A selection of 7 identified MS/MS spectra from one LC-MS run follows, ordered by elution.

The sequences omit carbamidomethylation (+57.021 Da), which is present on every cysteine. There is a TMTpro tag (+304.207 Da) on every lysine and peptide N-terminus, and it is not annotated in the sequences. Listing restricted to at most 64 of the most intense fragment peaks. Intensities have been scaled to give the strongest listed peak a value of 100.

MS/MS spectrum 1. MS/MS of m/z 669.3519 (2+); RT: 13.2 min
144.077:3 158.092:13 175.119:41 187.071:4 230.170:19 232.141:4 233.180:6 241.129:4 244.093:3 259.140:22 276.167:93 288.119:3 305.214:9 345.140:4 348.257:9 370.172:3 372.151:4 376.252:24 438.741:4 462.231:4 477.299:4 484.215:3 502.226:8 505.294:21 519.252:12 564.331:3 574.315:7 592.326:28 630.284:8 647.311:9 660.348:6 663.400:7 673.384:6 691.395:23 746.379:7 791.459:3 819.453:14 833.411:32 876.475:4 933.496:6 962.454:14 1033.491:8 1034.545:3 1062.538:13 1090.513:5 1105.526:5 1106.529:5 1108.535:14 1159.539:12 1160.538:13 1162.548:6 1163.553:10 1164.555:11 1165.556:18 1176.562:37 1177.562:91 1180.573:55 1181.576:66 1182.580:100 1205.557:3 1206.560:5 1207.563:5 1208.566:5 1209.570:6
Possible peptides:
1. AESVQGGETR: 0.99
Interpreted peaks: 175.119 = y1, 276.167 = y2, 462.231 = y4, 519.252 = y5, 647.311 = y6, 746.379 = y7, 833.411 = y8, 962.454 = y9, 376.252 = b1, 505.294 = b2, 592.326 = b3, 691.395 = b4, 819.453 = b5, 876.475 = b6, 933.496 = b7, 1062.538 = b8, 158.092 = y1-NH3, 259.140 = y2-NH3, 502.226 = y5-NH3, 630.284 = y6-NH3, 574.315 = b3-H2O, 673.384 = b4-H2O, 348.257 = a1, 477.299 = a2, 564.331 = a3, 663.400 = a4, 791.459 = a5, 1034.545 = a8, 660.348 = precursor-H2O²⁺, 187.071 = GE internal, 244.093 = GGE internal, 288.119 = GET internal, 345.140 = GGET internal, 372.151 = QGGE internal, 305.214 = cleaved tag

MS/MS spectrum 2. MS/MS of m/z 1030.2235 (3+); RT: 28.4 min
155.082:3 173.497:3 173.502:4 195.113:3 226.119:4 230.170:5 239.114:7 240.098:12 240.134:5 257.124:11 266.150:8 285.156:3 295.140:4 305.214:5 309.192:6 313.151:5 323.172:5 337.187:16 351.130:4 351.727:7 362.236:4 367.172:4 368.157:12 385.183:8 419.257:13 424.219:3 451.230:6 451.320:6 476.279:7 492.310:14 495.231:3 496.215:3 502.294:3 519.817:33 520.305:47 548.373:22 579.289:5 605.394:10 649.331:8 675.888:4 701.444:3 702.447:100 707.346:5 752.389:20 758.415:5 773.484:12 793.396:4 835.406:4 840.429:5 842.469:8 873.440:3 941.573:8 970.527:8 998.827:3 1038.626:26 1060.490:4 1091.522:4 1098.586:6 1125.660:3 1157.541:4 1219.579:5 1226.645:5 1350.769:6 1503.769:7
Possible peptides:
1. GGTPPQQQQQQQQPGASPPAAPGPK: 0.90
Interpreted peaks: 451.320 = y1, 548.373 = y2, 605.394 = y3, 702.447 = y4, 351.727 = y4²⁺, 773.484 = y5, 941.573 = y7, 1038.626 = y8, 519.817 = y8²⁺, 1125.660 = y9, 1350.769 = y12, 675.888 = y12²⁺, 362.236 = b1, 419.257 = b2, 520.305 = b3, 842.469 = b6, 970.527 = b7, 1098.586 = b8, 1226.645 = b9, 502.294 = b3-H2O, 492.310 = a3, 155.082 = PG internal, 195.113 = PP internal, 226.119 = PQ internal, 240.134 = PAA internal, 257.124 = QQ internal, 266.150 = PPA internal, 313.151 = PGAS internal, 323.172 = PPQ internal, 337.187 = PPAA internal, 385.183 = QQQ internal, 424.219 = TPPQ internal, 451.230 = PPQQ internal, 579.289 = PPQQQ internal, 707.346 = PPQQQQ internal, 305.214 = cleaved tag

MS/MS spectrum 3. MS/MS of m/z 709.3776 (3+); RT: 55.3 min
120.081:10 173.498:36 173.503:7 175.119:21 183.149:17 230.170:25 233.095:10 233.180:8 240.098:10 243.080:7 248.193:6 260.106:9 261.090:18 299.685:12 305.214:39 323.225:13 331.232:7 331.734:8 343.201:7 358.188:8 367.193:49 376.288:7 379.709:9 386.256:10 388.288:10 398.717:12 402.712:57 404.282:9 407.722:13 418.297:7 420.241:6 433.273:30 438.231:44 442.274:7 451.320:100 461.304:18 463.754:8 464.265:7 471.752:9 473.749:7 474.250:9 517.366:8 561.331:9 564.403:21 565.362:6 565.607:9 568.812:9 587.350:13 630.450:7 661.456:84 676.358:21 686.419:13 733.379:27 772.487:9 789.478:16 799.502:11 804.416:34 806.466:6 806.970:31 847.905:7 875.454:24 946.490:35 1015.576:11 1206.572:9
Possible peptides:
1. QQDGAAAMEMQPLK: 0.99
Interpreted peaks: 451.320 = y1, 564.403 = y2, 661.456 = y3, 331.232 = y3²⁺, 433.273 = b1, 561.331 = b2, 676.358 = b3, 733.379 = b4, 804.416 = b5, 875.454 = b6, 946.490 = b7, 1206.572 = b9, 772.487 = y4-NH3, 305.214 = cleaved tag

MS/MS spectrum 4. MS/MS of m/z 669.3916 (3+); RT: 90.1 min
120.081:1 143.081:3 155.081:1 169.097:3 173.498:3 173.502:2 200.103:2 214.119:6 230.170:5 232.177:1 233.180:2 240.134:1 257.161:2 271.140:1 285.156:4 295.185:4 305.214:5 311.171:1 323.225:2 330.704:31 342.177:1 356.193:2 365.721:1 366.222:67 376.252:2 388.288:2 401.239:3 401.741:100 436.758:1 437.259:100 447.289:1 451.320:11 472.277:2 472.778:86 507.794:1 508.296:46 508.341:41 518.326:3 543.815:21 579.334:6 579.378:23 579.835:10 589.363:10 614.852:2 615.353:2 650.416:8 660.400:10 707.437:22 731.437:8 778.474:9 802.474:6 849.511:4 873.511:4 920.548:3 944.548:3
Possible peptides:
1. AAAAAAAAAAAAAAGAAGK: 0.99
Interpreted peaks: 451.320 = y1, 508.341 = y2, 579.378 = y3, 650.416 = y4, 707.437 = y5, 778.474 = y6, 849.511 = y7, 920.548 = y8, 376.252 = b1, 447.289 = b2, 518.326 = b3, 589.363 = b4, 660.400 = b5, 731.437 = b6, 802.474 = b7, 873.511 = b8, 944.548 = b9, 200.103 = AAG internal, 214.119 = AAA internal, 271.140 = AAAG internal, 285.156 = AAAA internal, 305.214 = cleaved tag

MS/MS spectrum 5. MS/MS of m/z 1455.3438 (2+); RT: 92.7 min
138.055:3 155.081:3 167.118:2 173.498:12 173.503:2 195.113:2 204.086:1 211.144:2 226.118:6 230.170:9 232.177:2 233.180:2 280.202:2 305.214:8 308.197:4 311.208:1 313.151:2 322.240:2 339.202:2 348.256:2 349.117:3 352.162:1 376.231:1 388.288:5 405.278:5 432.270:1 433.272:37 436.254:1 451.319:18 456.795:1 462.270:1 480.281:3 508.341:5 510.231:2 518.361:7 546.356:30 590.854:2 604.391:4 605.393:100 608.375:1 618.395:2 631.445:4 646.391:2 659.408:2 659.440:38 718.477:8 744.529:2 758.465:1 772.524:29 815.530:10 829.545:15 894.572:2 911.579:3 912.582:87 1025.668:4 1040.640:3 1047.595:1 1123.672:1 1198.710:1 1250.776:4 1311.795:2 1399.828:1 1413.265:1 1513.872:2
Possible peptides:
1. QILLGPNTGLSGGM(+15.99)PGALPPLPGK: 0.99
Interpreted peaks: 451.319 = y1, 508.341 = y2, 605.393 = y3, 718.477 = y4, 815.530 = y5, 912.582 = y6, 1025.668 = y7, 1250.776 = y10, 433.272 = b1, 546.356 = b2, 659.440 = b3, 772.524 = b4, 829.545 = b5, 1040.640 = b7, 1198.710 = b9, 1311.795 = b10, 1123.672 = b8-H2O, 405.278 = a1, 518.361 = a2, 631.445 = a3, 744.529 = a4, 155.081 = GP internal, 167.118 = PP-CO internal, 195.113 = PP internal, 211.144 = LP internal, 226.118 = PGA internal, 308.197 = LPP internal, 313.151 = PNT internal, 339.202 = PGAL internal, 349.117 = SGGM(+15.99) internal, 436.254 = PGALP internal, 462.270 = PPLPG internal, 305.214 = cleaved tag

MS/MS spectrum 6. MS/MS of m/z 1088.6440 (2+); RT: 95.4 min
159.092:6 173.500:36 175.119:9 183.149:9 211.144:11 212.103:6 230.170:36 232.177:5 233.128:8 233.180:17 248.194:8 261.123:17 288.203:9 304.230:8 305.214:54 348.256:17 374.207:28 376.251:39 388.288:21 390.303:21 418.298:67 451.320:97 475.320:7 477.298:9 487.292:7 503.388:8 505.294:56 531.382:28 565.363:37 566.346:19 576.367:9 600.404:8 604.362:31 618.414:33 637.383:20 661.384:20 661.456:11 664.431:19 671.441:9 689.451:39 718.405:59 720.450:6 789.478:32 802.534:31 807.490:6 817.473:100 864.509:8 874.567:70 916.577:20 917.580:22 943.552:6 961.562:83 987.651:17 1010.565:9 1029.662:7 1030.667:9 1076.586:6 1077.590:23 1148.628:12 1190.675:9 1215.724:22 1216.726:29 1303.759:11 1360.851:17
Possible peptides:
1. LLSAINLADPGGLADK: 0.99
Interpreted peaks: 451.320 = y1, 566.346 = y2, 637.383 = y3, 807.490 = y5, 864.509 = y6, 961.562 = y7, 1076.586 = y8, 418.298 = b1, 531.382 = b2, 618.414 = b3, 689.451 = b4, 802.534 = b5, 916.577 = b6, 1029.662 = b7, 1215.724 = b9, 789.478 = y5-H2O, 943.552 = y7-H2O, 600.404 = b3-H2O, 671.441 = b4-H2O, 390.303 = a1, 503.388 = a2, 661.456 = a4, 212.103 = PGG internal, 305.214 = cleaved tag, 917.580 = b6+i, 1030.667 = b7+i, 1216.726 = b9+i

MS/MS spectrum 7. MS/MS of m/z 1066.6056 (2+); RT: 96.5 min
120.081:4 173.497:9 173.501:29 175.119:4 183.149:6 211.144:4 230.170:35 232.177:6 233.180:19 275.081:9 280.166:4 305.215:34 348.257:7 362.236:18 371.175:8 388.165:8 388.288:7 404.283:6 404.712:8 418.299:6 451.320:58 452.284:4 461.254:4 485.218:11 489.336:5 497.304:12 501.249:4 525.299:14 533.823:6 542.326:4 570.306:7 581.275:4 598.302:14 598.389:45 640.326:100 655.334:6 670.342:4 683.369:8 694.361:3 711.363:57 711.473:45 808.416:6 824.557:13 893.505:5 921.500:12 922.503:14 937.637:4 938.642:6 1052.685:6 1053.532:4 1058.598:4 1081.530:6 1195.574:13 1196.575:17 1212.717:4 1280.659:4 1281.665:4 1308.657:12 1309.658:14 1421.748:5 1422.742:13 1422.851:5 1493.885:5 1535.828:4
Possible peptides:
1. GYDAPLCNLILFK: 0.99
Interpreted peaks: 451.320 = y1, 598.389 = y2, 711.473 = y3, 824.557 = y4, 937.637 = y5, 362.236 = b1, 525.299 = b2, 640.326 = b3, 711.363 = b4, 808.416 = b5, 921.500 = b6, 1081.530 = b7, 1195.574 = b8, 1308.657 = b9, 1421.748 = b10, 497.304 = a2, 683.369 = a4, 893.505 = a6, 1053.532 = a7, 1280.659 = a9, 183.149 = PL-CO internal, 211.144 = PL internal, 275.081 = CN internal, 371.175 = PLC internal, 388.165 = LCN internal, 485.218 = PLCN internal, 501.249 = LCNL internal, 598.302 = PLCNL internal, 120.081 = imm(F), 305.215 = cleaved tag, 1196.575 = b8+i, 1281.665 = a9+i, 1309.658 = b9+i

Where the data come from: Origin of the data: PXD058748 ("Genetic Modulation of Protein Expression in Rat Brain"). Taxon: Rattus norvegicus. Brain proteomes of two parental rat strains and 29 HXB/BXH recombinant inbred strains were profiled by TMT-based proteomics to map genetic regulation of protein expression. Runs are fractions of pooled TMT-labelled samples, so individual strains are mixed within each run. Experimental condition: material: whole brain. Digest: trypsin. Precursors were fragmented using HCD; instrument: Orbitrap Fusion.